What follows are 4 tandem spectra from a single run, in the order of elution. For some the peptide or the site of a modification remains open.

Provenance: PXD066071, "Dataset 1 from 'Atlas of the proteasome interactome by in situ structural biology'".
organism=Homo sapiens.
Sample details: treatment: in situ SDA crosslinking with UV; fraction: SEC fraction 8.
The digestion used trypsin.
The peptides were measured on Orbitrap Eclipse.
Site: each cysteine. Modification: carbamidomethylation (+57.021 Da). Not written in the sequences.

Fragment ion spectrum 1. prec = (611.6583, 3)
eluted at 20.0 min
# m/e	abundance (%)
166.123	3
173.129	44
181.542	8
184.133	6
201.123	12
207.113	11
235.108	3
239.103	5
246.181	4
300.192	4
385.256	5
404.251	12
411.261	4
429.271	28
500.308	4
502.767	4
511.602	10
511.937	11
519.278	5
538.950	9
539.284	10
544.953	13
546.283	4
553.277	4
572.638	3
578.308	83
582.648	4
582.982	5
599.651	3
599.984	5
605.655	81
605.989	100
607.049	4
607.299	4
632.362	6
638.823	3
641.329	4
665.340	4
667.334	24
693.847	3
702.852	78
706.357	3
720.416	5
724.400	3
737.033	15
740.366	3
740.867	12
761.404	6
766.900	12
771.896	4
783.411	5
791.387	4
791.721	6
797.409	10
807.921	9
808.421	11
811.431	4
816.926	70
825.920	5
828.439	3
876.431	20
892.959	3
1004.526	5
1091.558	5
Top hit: no confident match

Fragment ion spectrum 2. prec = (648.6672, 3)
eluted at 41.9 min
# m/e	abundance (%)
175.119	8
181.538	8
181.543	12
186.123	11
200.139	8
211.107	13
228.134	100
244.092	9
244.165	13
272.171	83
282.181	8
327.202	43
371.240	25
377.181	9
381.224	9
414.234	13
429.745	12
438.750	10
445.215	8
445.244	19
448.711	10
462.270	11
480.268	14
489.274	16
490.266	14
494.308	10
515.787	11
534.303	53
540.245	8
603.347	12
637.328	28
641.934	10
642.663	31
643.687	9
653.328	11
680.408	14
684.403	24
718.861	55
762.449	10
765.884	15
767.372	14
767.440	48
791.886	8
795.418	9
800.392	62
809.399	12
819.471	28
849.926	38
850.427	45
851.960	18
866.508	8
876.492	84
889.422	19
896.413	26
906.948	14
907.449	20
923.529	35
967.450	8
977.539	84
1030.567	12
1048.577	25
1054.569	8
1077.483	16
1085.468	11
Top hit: no peptide assigned

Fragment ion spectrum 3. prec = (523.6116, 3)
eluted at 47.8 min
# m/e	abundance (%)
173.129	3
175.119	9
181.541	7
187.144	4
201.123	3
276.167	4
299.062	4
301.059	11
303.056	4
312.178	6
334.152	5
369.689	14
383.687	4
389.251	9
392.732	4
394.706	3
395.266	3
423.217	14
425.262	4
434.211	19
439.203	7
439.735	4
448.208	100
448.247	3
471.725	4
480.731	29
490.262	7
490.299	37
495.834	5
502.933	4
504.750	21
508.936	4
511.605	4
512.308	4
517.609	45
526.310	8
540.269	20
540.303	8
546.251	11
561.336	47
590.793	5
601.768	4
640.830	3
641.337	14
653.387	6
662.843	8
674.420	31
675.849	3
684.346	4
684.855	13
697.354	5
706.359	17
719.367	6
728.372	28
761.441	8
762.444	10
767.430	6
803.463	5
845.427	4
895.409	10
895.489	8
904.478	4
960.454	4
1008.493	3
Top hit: no confident match

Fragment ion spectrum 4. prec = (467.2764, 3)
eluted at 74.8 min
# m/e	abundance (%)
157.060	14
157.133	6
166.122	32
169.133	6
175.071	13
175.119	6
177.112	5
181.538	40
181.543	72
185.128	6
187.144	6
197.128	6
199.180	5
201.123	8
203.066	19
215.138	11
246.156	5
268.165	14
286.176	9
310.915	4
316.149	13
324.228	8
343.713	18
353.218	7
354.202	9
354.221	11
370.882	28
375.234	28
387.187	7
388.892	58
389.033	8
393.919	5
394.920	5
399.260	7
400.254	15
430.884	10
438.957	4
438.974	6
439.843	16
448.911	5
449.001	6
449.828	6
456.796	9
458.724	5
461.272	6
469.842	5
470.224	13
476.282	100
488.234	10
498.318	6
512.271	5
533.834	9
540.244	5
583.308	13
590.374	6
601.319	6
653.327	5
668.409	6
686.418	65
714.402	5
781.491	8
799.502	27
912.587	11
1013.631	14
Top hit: no reliable match